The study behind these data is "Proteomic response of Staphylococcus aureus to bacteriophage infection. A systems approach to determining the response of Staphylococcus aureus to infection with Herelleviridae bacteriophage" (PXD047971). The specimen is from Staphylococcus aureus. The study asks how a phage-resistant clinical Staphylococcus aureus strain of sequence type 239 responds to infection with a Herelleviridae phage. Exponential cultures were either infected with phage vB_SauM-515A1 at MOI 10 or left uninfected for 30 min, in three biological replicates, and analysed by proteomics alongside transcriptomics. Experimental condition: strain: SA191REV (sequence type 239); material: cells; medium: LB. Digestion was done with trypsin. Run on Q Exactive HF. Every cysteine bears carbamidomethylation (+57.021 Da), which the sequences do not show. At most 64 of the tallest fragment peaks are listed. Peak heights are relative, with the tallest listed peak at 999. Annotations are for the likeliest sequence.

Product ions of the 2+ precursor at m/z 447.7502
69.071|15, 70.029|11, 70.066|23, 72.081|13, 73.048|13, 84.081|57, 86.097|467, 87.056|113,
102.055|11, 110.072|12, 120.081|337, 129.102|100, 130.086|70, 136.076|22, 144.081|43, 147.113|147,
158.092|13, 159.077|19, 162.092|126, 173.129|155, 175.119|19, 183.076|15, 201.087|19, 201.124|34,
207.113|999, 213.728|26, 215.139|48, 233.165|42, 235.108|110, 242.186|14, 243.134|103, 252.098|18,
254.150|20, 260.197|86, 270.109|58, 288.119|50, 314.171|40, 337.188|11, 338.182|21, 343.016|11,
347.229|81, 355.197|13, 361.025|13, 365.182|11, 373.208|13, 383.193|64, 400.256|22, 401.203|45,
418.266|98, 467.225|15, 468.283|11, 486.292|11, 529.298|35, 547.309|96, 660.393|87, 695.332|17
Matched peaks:
y1 +K	147.113
y2 +L	260.197
y3 +S	347.229
y4 +A	418.266
y5 +E	547.309
y6 +I	660.393
b2 +SF	235.108
y1-H2O	129.102
y1-NH3	130.086
y2-H2O	242.186
y4-H2O	400.256
y4-NH3^2	201.124
y5-H2O	529.298
a2	207.113
internal AS	159.077
internal EA-H2O	183.076
internal EA	201.087
internal IE-CO	215.139
internal IE	243.134
internal EAS-H2O	270.109
internal EAS	288.119
internal IEA	314.171
internal IEAS	401.203
imm(K-NH3)	84.081
imm(L/I)	86.097
imm(E)	102.055
imm(F)	120.081
Peptide call: SFIEASLK (secure)
Molecular formula: C41H67N9O13 | Theoretical neutral mass: 893.4858 Da | Intensity explained: 78% | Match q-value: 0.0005 | Residues whose order the peaks leave open: S1-F2